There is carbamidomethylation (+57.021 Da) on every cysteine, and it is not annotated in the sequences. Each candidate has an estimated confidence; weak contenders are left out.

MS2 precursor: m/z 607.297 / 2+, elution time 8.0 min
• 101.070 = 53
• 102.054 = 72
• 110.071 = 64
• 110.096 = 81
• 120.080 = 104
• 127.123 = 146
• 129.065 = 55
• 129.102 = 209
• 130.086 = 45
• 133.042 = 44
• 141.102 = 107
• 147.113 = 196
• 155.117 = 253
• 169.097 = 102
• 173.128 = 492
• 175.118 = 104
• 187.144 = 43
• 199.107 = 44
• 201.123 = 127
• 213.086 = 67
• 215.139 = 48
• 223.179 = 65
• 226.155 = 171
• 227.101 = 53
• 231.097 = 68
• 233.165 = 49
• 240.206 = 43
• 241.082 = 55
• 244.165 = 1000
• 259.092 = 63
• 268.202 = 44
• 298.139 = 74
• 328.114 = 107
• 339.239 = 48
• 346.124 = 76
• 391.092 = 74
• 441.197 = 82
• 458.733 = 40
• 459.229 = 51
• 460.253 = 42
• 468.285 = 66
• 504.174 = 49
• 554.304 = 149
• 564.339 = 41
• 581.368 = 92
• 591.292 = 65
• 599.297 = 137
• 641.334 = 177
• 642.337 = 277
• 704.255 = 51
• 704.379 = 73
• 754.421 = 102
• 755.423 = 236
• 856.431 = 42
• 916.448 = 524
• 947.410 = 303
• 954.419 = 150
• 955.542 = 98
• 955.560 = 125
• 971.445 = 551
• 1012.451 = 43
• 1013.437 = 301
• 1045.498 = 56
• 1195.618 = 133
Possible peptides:
- APEPDLMSPTR [0.90]
Modifications: none
Calculated mass: 1212.5809 Da
Explained intensity: 15%
Bond coverage: 6 of 10
Order taken from the database: A1-P2, P4-D5, S8-T10
Ions assigned: 175.12 is y1; 460.25 is y4; 591.29 is y5; 704.38 is y6; 916.45 is y8; 458.73 is y8²⁺; 1045.50 is y9; 169.10 is b2; 298.14 is b3; 141.10 is a2; 102.05 is imm. E

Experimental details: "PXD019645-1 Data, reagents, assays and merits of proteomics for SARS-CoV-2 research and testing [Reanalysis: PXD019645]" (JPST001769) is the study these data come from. The data also served to build spectral libraries for DIA and PRM assays of SARS-CoV-2 proteins. Digestion enzyme: trypsin. Instrument used: Orbitrap Fusion Lumos.